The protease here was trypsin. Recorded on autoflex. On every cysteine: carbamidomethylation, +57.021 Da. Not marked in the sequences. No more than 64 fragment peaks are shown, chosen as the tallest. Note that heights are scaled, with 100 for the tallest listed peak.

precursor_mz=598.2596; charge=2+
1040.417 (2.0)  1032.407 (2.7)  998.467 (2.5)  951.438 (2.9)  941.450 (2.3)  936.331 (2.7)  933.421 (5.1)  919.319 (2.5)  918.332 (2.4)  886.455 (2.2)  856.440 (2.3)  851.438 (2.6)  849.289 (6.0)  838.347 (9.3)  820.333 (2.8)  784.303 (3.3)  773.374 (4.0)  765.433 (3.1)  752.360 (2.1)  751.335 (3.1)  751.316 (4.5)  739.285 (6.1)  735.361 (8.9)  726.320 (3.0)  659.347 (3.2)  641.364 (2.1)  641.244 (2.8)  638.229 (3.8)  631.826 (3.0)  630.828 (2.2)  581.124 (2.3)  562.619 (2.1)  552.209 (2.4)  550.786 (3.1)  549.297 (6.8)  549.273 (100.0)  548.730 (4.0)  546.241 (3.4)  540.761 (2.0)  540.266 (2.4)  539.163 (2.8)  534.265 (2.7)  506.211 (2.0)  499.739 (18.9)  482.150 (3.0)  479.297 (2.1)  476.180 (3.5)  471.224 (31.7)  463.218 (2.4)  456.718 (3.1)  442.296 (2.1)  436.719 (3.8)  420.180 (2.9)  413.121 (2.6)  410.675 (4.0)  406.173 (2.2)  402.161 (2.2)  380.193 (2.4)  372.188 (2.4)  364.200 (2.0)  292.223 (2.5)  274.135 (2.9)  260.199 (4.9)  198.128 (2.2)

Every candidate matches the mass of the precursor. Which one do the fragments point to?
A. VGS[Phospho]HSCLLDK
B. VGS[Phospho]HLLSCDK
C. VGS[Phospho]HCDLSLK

Final answer: C, VGS[Phospho]HCDLSLK. The matched b and y ions number 3 for A, 3 for B and 6 for C.

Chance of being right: 0.99
Peak labels: 260.20 is y(2)+ +LK; 735.36 is y(6)+; 436.72 is y(7)++ +H; 548.73 is y(9)++ +GS[Phospho]; 849.29 is b(7)+; 936.33 is b(8)+ +S; 442.30 is y(4)-H2O+; 941.45 is y(8)-H3PO4+; 471.22 is y(8)-H3PO4++; 998.47 is y(9)-H3PO4+; 499.74 is y(9)-H3PO4++; 638.23 is b(6)-H3PO4+; 751.32 is b(7)-H3PO4+; 838.35 is b(8)-H3PO4+; 918.33 is b(8)-H2O+; 951.44 is b(9)-H3PO4+; 549.27 is precursor-H3PO4++; 476.18 is CDLS internal